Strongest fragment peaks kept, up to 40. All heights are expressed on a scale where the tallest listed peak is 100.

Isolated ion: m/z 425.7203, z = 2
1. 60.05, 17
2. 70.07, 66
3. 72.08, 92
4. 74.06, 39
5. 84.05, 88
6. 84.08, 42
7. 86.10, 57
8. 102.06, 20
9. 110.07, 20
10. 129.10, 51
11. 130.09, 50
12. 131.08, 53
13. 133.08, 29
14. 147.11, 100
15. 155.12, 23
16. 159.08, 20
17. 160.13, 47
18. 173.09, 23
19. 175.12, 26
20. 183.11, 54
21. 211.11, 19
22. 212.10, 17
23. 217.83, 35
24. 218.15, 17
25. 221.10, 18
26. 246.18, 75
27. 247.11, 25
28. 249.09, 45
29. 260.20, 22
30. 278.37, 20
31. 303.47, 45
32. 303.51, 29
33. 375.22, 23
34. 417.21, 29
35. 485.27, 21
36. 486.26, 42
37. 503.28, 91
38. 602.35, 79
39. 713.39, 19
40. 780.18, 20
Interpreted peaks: 147.11 [y_1], 246.18 [y_2], 375.22 [y_3], 503.28 [y_4], 602.35 [y_5], 249.09 [b_2], 129.10 [y_1-H2O], 130.09 [y_1-NH3], 485.27 [y_4-H2O], 486.26 [y_4-NH3], 221.10 [a_2], 417.21 [p-NH3++], 72.08 [immonium V], 74.06 [immonium T], 84.05 [immonium E-H2O], 84.08 [immonium K-NH3], 102.06 [immonium E]
Best match: M[Oxidation]TVQEVK
Assignment confidence: confident, 99%
Also possible: none
Modifications: oxidation on M1 | Chemical formula: C35H63N9O13S | Explained intensity: 56%

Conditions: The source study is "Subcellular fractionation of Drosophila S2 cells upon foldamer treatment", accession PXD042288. Sample origin: Drosophila melanogaster. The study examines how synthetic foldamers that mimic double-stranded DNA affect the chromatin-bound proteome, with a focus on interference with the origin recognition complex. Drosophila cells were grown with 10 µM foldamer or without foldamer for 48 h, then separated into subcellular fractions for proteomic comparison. Recorded for this sample: material: cultured cells; medium: Schneider's Drosophila medium; time: 48 h. Enzyme used for proteolysis: trypsin. The measurements used Q Exactive HF as the mass spectrometer and HCD for fragmentation.